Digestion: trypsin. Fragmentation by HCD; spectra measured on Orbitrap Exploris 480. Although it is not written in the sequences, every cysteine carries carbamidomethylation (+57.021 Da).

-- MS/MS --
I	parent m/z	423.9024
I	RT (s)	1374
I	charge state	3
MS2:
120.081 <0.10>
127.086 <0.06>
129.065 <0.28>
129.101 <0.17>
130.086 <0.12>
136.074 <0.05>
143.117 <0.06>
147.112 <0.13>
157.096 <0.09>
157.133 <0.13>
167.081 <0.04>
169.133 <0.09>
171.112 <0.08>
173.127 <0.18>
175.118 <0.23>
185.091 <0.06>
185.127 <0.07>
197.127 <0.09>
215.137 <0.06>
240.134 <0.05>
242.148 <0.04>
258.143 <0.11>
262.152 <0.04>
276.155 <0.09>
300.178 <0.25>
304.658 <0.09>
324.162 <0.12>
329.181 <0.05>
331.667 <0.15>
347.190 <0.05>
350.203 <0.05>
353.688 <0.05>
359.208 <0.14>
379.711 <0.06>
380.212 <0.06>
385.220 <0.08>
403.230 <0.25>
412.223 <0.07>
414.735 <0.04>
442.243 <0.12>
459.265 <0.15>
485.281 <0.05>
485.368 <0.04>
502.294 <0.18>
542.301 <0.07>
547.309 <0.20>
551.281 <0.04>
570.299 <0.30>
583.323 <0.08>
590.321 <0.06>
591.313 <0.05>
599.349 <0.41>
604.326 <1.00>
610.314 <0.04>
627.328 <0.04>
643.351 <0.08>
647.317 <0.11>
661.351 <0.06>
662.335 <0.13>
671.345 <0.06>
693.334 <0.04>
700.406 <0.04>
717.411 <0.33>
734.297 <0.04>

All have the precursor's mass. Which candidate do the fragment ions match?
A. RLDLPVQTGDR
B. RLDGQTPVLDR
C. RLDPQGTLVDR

Candidate B: RLDGQTPVLDR. b and y ions matched: 2 for A, 11 for B and 3 for C.

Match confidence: near certain, 99%
Peaks accounted for: y1 at 175.118, y3 at 403.230, y4 at 502.294, y5 at 599.349, y5++ at 300.178, y6 at 700.406, y7++ at 414.735, b3 at 385.220, b4 at 442.243, b5 at 570.299, b6 at 671.345, b2-NH3++ at 127.086, a5 at 542.301, a6 at 643.351